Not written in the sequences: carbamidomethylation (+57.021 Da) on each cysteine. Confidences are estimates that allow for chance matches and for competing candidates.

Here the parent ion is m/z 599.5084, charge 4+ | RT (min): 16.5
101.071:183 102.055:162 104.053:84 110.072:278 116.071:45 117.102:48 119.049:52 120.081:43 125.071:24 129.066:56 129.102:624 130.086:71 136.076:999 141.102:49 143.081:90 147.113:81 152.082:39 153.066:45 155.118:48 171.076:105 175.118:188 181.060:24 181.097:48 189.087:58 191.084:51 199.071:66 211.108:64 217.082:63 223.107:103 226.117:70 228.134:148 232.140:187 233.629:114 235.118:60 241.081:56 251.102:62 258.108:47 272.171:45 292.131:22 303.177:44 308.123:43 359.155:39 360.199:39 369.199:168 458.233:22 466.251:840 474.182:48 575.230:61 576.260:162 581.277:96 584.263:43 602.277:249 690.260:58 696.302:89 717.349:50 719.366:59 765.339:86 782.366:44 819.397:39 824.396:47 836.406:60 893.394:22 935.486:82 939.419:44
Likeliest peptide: [+26.0157]-KGSSTDYQESMDTDKDDPHGR (prob. 50%); or something unlisted (prob. 50%)
Observed mass: 2394.004 Da
Fragment ions: 101.07 Imm-Q, 102.06 Imm-E, 104.05 Imm-M, 110.07 Imm-H, 136.08 Imm-Y, 155.12 b1, 171.08 ST-H2O internal, 175.12 y1, 189.09 ST internal, 199.07 TD-H2O internal, 217.08 TD internal, 232.14 y2, 233.63 y4++, 235.12 PH internal, 258.11 QE internal, 359.16 DKD internal, 369.20 y3, 466.25 y4, 474.18 DKDD internal, 581.28 y5, 584.26 b6-H2O, 602.28 b6, 696.30 y6, 765.34 b7, 824.40 y7, 893.39 b8, 939.42 y8

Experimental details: The biological source of the sample is Homo sapiens. Protein cleavage by trypsin. Which instrument and fragmentation? Q Exactive and HCD.